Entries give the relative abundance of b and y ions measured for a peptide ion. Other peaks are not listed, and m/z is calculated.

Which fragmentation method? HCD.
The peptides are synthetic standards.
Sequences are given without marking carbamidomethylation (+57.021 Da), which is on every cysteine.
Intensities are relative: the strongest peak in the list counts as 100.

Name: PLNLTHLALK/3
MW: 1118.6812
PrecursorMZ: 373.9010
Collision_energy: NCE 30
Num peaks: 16
147.113 100 y1
211.144 26 b2
260.197 21 y2
291.192 6 y5²⁺
325.187 16 b3
331.234 14 y3
338.692 6 b6²⁺
395.235 11 b7²⁺
430.753 9 b8²⁺
444.318 9 y4
455.279 24 y8²⁺
487.295 12 b9²⁺
511.821 9 y9²⁺
581.377 17 y5
682.425 17 y6
795.509 10 y7

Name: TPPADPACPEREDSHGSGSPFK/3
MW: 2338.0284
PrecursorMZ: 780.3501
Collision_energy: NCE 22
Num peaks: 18
147.113 1 y1
199.108 34 b2
296.160 3 b3
367.198 2 b4
452.220 2 y9²⁺
482.225 18 b5
652.305 2 y12²⁺
679.341 2 y7
718.809 2 b13²⁺
765.353 4 y14²⁺
810.345 1 b8
830.855 2 b15²⁺
903.432 1 y9
929.413 47 y17²⁺
986.926 6 y18²⁺
1022.445 8 y19²⁺
1070.971 100 y20²⁺
1096.969 1 b21²⁺

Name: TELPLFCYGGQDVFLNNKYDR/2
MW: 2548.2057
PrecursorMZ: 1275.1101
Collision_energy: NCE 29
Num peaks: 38
175.119 14 y1
231.098 22 b2
290.146 6 y2
344.182 10 b3
441.234 10 b4
453.209 11 y3
554.318 5 b5
581.304 6 y4
695.347 9 y5
701.387 8 b6
763.373 1 y13²⁺
809.390 17 y6
844.905 1 y14²⁺
861.417 5 b7
922.474 14 y7
924.920 8 y15²⁺
998.455 18 y16²⁺
1024.481 5 b8
1054.997 1 y17²⁺
1069.542 20 y8
1081.502 2 b9
1103.523 100 y18²⁺
1138.524 2 b10
1160.065 26 y19²⁺
1168.611 16 y9
1224.586 1 y20²⁺
1266.582 22 b11
1283.638 9 y10
1381.609 3 b12
1411.696 3 y11
1468.718 8 y12
1480.678 2 b13
1525.739 23 y13
1627.746 1 b14
1688.803 14 y14
1740.830 1 b15
1848.833 15 y15
1995.902 6 y16

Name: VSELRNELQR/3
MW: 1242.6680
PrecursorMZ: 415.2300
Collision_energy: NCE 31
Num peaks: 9
175.119 9 y1
187.108 7 b2
303.178 2 y2
408.228 2 y6²⁺
416.262 2 y3
464.770 18 y7²⁺
529.291 26 y8²⁺
572.807 100 y9²⁺
659.347 3 y5